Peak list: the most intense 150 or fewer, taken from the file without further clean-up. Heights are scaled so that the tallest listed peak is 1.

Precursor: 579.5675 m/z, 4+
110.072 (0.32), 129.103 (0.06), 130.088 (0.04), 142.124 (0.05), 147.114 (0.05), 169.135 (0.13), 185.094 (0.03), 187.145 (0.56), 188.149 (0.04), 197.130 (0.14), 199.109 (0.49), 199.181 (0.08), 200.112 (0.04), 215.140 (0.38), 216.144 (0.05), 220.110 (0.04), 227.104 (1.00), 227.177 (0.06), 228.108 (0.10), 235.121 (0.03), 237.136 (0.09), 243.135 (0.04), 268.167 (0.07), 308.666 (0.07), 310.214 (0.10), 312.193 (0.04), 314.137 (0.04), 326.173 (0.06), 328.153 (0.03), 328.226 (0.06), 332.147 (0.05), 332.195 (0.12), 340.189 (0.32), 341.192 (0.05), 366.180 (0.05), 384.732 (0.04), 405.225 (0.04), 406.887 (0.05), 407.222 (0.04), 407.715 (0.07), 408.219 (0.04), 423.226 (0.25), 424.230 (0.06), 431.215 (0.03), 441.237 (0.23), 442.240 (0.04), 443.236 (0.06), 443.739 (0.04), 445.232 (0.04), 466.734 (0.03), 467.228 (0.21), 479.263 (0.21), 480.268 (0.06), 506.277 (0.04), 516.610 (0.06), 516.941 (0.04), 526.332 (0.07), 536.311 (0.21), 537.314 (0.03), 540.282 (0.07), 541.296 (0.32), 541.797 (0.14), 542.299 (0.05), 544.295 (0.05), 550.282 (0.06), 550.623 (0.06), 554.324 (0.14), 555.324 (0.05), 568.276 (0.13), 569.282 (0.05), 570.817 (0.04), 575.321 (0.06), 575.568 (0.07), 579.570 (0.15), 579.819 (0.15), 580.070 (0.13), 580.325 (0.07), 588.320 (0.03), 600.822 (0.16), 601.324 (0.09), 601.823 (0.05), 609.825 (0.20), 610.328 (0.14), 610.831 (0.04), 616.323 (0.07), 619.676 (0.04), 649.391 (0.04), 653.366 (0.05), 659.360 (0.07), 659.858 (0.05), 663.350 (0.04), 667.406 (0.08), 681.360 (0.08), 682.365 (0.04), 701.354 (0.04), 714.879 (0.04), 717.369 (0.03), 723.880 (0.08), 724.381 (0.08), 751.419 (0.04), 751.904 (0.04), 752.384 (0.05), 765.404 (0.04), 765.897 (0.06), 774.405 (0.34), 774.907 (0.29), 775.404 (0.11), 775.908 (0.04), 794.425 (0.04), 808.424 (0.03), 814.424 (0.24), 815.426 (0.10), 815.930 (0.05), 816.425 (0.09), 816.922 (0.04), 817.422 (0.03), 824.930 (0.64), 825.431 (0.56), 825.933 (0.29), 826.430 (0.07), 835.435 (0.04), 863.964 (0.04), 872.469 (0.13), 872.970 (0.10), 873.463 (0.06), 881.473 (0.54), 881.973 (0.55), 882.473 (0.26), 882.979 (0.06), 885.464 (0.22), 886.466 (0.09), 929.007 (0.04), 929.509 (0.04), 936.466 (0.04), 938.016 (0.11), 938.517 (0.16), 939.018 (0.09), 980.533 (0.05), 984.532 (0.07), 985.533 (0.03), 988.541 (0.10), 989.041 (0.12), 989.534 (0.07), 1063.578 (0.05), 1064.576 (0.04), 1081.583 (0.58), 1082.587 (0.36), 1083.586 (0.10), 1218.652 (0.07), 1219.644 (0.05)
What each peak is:
- 110.072: H immonium
- 129.103: y1-H2O
- 130.088: y1-NH3
- 147.114: y1
- 169.135: int(PV-CO)
- 187.145: int(IT-CO)
- 188.149: int(IT-CO) iso1
- 197.130: int(PV)
- 199.109: a2
- 199.181: int(IL-CO)
- 200.112: a2 iso1
- 215.140: int(IT)
- 216.144: int(IT) iso1
- 227.104: b2
- 227.177: int(IL)
- 228.108: b2 iso1
- 235.121: int(HP)
- 237.136: int(VH)
- 243.135: int(EI)
- 268.167: int(PVA)
- 308.666: y5++
- 310.214: int(ITI-H2O)
- 312.193: a3
- 314.137: int(TTE-H2O)
- 328.226: int(ITI)
- 332.147: int(TTE)
- 332.195: y3
- 340.189: b3
- 341.192: b3 iso1
- 366.180: int(EVH)
- 405.225: int(HPVA)
- 406.887: y11+++
- 407.222: y11+++ iso1
- 407.715: y7++
- 408.219: y7++ iso1
- 423.226: b4-H2O
- 424.230: b4-H2O iso1
- 431.215: int(TTEV)
- 441.237: b4
- 442.240: b4 iso1
- 443.236: y8++
- 443.739: y8++ iso1
- 445.232: int(LTTE)
- 467.228: int(TEVH)
- 479.263: y4
- 480.268: y4 iso1
- 516.610: y14+++
- 516.941: y14+++ iso1
- 536.311: b5-H2O
- 537.314: b5-H2O iso1
- 541.296: y10++
- 541.797: y10++ iso1
- 542.299: y10++ iso2
- 550.282: y15+++
- 554.324: b5
- 555.324: b5 iso1
- 579.570: prec++++
- 579.819: prec++++ iso1
- 580.070: prec++++ iso2
- 580.325: prec++++ iso3
- 600.822: y11-H2O++
- 601.324: y11-H2O++ iso1
- 601.823: y11-H2O++ iso2
- 609.825: y11++
- 610.328: y11++ iso1
- 610.831: y11++ iso2
- 616.323: y5
- 649.391: b6-H2O
- 659.360: y12++
- 659.858: y12++ iso1
- 667.406: b6
- 714.879: y13-H2O++
- 717.369: y6
- 723.880: y13++
- 724.381: y13++ iso1
- 751.419: b14++
- 765.404: y14-H2O++
- 765.897: y14-NH3++
- 774.405: y14++
- 774.907: y14++ iso1
- 775.404: y14++ iso2
- 775.908: y14++ iso3
- 814.424: y7
- 815.426: y7 iso1
- 816.425: y7 iso2
- 817.422: y7 iso3
- 824.930: y15++
- 825.431: y15++ iso1
- 825.933: y15++ iso2
- 826.430: y15++ iso3
- 872.469: y16-H2O++
- 872.970: y16-H2O++ iso1
- 881.473: y16++
- 881.973: y16++ iso1
- 882.473: y16++ iso2
- 882.979: y16++ iso3
- 885.464: y8
- 886.466: y8 iso1
- 929.007: y17-H2O++
- 929.509: y17-H2O++ iso1
- 938.016: y17++
- 938.517: y17++ iso1
- 939.018: y17++ iso2
- 980.533: b9-H2O
- 984.532: y9
- 985.533: y9 iso1
- 988.541: y18++
- 989.041: y18++ iso1
- 989.534: y18++ iso2
- 1063.578: y10-H2O
- 1064.576: y10-H2O iso1
- 1081.583: y10
- 1082.587: y10 iso1
- 1083.586: y10 iso2
- 1218.652: y11
ID: PEITILTTEVHPVAPTHFGQK (almost certain, 99%)
Theoretical neutral mass: 2314.2321 Da
Precursor error: +3.8 ppm
Share of listed intensity explained: 90%
Species: Homo sapiens
Measured neutral mass: 2314.241 Da

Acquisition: The sample was obtained from Homo sapiens. For these spectra the fragmentation method was HCD.